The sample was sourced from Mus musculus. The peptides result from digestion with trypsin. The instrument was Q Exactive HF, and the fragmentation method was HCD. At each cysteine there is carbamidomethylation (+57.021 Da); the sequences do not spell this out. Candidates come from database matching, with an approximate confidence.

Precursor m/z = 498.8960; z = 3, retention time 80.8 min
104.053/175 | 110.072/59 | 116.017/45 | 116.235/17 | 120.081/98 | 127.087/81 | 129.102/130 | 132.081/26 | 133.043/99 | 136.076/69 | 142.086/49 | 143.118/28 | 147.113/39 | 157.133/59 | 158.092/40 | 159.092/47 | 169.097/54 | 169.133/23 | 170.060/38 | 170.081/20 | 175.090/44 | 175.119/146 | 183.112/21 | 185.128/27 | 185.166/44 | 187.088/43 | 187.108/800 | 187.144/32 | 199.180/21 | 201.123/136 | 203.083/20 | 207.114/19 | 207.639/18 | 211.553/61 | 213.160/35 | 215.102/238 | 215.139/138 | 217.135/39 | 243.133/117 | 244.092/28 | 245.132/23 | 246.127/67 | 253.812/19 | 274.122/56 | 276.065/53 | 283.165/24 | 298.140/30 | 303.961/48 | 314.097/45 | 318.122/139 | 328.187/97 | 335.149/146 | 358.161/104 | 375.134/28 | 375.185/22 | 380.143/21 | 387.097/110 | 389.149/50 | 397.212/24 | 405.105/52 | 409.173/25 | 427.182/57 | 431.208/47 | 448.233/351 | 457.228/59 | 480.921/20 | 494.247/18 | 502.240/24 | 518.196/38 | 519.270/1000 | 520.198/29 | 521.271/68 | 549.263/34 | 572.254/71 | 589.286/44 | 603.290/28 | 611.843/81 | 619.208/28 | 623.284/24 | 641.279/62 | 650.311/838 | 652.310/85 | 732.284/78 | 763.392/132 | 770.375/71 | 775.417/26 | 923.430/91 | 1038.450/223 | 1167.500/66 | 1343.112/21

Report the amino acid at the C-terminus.
R (arginine).

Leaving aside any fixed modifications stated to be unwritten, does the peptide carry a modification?
No reportable modification.

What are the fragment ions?
y1 at 175.119; y2 at 335.149; y3 at 448.233; y4 at 519.270; y5 at 650.311; y6 at 763.392; y7 at 923.430; y8 at 1038.450; y9 at 1167.500; b2 at 215.102; b3 at 328.187; b4 at 457.228; b5 at 572.254; b6 at 732.284; y1-NH3 at 158.092; y2-NH3 at 318.122; y3-NH3 at 431.208; y4-NH3 at 502.240; a2 at 187.108; int. AL-CO at 157.133; int. MA-CO at 175.090; int. AL at 185.128; int. VI-CO at 185.166; int. MA at 203.083; int. VI at 213.160; int. IE-CO at 215.139; int. LM-CO at 217.135; int. IE at 243.133; int. LM at 245.132; int. CL-CO at 246.127; int. CL at 274.122; int. DC at 276.065; int. IED at 358.161; int. EDC-H2O at 387.097; int. DCL at 389.149; int. EDC at 405.105; Imm-M at 104.053; Imm-C(cam) at 133.043

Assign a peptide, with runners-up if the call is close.
DVIEDCLMALCR
Certainty: confident, 99%
Next best: none in contention

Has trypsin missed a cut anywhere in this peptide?
No, none.

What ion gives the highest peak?
The signal at m/z 519.270 is annotated y4: the last 4 residues (ALCR), charge 1+.

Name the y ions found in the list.
y1, y2, y3, y4, y5, y6, y7, y8 and y9.

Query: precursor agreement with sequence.
From the calculated m/z, 498.8965, an error of -1.0 ppm follows.